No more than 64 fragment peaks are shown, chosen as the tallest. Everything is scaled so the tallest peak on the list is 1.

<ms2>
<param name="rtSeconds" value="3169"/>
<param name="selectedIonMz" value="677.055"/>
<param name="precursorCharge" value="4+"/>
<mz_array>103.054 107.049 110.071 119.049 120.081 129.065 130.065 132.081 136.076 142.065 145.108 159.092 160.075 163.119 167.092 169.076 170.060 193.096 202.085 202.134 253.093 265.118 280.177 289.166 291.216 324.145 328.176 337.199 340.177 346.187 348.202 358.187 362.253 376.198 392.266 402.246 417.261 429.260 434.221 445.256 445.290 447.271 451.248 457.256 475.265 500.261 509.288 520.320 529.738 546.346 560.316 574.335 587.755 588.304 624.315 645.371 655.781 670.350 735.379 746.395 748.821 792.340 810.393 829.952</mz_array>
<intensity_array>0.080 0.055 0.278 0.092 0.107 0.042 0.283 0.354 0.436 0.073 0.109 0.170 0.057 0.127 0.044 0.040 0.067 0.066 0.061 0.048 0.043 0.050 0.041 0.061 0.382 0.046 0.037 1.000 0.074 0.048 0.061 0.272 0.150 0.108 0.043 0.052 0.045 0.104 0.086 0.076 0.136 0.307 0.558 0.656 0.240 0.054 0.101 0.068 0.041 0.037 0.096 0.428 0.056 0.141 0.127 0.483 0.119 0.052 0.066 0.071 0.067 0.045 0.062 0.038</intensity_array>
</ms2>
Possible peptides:
1) (+144.10)-GSSVVAYEGQSWHDYC(+57.02)FHC(+57.02)K(+144.10): 99%
Calculated mass: 2704.2042 Da
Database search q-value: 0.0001
Measured neutral mass: 2704.191 Da
Residues the ladder does not order: Y7-Q10, H13-D14, Y15-C16
Fragment assignments: 291.216: y1, 451.248: y2, 588.304: y3, 735.379: y4, 529.738: y6^2+, 655.781: y8^2+, 748.821: y9^2+, 792.340: y10^2+, 202.134: b1, 289.166: b2, 376.198: b3, 475.265: b4, 574.335: b5, 645.371: b6, 434.221: y2-NH3, 358.187: b3-H2O, 457.256: b4-H2O, 348.202: a3, 447.271: a4, 253.093: int. HD, 324.145: int. WH, 110.071: immonium H, 120.081: immonium F, 136.076: immonium Y, 159.092: immonium W

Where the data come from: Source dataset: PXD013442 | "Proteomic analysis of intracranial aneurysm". The origin of the sample is Homo sapiens. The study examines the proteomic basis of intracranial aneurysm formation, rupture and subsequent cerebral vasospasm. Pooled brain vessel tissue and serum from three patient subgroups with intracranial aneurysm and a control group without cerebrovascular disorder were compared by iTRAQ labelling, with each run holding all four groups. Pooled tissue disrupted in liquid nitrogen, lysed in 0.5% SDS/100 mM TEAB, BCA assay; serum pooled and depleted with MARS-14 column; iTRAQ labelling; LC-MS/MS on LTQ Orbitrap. Protein digestion was performed with trypsin. Which instrument and fragmentation? LTQ Orbitrap and HCD.